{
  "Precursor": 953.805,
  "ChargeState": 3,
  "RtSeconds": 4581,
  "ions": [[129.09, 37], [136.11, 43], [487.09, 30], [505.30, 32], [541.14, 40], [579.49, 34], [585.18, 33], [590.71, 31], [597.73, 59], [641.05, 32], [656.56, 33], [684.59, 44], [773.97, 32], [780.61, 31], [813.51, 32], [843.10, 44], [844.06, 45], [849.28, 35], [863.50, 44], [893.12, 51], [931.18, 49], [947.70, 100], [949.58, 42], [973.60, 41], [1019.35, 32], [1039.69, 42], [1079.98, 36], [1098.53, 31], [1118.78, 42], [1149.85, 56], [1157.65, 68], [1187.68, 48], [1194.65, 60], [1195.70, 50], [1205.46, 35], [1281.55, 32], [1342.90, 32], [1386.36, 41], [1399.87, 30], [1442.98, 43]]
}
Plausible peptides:
1) TGRLEVSGELDYEESPVYQVYVQAK [0.60]
Ions assigned: 1157.65 [b11], 1194.65 [y10], 1195.70 [y10 isotope], 136.11 [imm. Y], 129.09 [y1-H2O], 579.49 [b11^2], 656.56 [b6], 1281.55 [y11]

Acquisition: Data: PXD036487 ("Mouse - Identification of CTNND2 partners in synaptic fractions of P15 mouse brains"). The sample was obtained from Mus musculus. Sample conditions: strain: Swiss; material: brain synaptic membrane fraction; time: postnatal day 15. Proteolytic enzyme: trypsin. Instrument = Orbitrap Fusion; fragmentation = HCD. Fragment m/z values are accurate only to about 0.5.